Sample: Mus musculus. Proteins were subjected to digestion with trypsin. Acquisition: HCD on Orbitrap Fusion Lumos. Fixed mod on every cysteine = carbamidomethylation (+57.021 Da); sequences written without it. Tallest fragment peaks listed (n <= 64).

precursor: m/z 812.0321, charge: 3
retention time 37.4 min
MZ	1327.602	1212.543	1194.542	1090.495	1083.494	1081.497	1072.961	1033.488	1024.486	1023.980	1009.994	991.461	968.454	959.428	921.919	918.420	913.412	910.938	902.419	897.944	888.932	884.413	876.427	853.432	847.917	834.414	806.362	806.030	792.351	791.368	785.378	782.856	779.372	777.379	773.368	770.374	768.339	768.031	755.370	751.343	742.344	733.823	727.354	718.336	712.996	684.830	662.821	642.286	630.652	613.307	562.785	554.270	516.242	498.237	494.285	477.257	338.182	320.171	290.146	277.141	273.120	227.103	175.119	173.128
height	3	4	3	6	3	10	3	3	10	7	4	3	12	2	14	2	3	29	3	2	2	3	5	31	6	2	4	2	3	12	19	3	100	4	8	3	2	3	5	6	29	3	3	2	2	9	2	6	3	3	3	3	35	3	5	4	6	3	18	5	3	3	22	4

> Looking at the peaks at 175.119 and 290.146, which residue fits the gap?
The difference is 115.027, which corresponds to aspartate (D), residue mass 115.027.

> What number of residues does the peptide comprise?
It contains 20 residues.

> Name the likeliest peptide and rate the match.
SLHRPFDDREAQELGS(ph)PEDR 99%

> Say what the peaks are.
a2+	173.128
y1+	175.119
int. PE	227.103
y2-NH3+	273.120
y2+	290.146
b3-H2O+	320.171
b3+	338.182
b4-NH3+	477.257
b4+	494.285
y4-H2O+	498.237
y4+	516.242
b9-NH3++	554.270
b9++	562.785
y6-H3PO4+	642.286
b11++	662.821
y12-H3PO4++	684.830
b12-NH3++	718.336
y12++	733.823
y13-H3PO4++	742.344
y7-H3PO4+	755.370
parent-H3PO4+++	779.372
b13-NH3++	782.856
b13++	791.368
parent-H2O+++	806.030
parent-NH3+++	806.362
b14++	847.917
b7+	853.432
b15++	876.427
y8-H3PO4+	884.413
b16-H3PO4++	910.938
y16-H3PO4++	921.919
b8+	968.454
b18-H3PO4++	1023.980
b18-H3PO4++ isotope	1024.486
b18++	1072.961
b19-H3PO4++	1081.497
y10-H3PO4+	1083.494
y11-H3PO4+	1212.543

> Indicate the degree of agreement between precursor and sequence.
The calculated value is m/z 812.0310, and the resulting error is +1.4 ppm.

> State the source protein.
Rho guanine nucleotide exchange factor 2 (Arhgef2, Q60875), residues 916 to 935.

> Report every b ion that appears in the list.
b3, b4, b7, b8, b9, b11, b13, b14, b15 and b18.